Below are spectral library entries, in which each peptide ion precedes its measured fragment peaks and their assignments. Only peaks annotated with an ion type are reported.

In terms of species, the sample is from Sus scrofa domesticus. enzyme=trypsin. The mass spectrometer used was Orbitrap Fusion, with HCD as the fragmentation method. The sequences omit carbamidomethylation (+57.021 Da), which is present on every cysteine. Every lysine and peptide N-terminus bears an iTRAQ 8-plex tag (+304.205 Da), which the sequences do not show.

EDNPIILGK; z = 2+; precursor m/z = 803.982
{434.250, 592} "b1"
{451.315, 1000} "y1"
{508.336, 621} "y2"
{549.279, 917} "b2"
{621.422, 455} "y3"
{663.320, 999} "b3"
{734.513, 211} "y4"
{760.369, 429} "b4"
{845.465, 335} "a5"
{873.460, 604} "b5"
{944.645, 229} "y6"
{986.546, 377} "b6"
{1081.606, 374} "b7-18"
Confidence in the match: 99%

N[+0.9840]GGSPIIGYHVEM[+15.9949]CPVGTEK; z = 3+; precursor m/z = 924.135
{110.071, 385} "Imm-H"
{136.076, 150} "Imm-Y"
{157.097, 68} "int(VG)"
{209.140, 46} "int(HV-28)"
{237.134, 44} "int(HV)"
{358.151, 59} "int(GYH)"
{420.235, 1000} "b1"
{451.314, 372} "y1"
{580.358, 51} "y2"
{603.302, 61} "b4-18"
{621.307, 142} "b4"
{651.344, 140} "b10^2"
{681.393, 48} "y3"
{700.870, 64} "b11^2"
{738.425, 153} "y4"
{765.401, 74} "b12^2"
{803.451, 54} "a6"
{831.451, 215} "b6"
{934.549, 156} "y6"
{944.525, 82} "b7"
{1001.550, 172} "b8"
{1094.574, 52} "y7"
{1164.619, 179} "b9"
{1306.647, 45} "y9-64"
Confidence in the match: 99%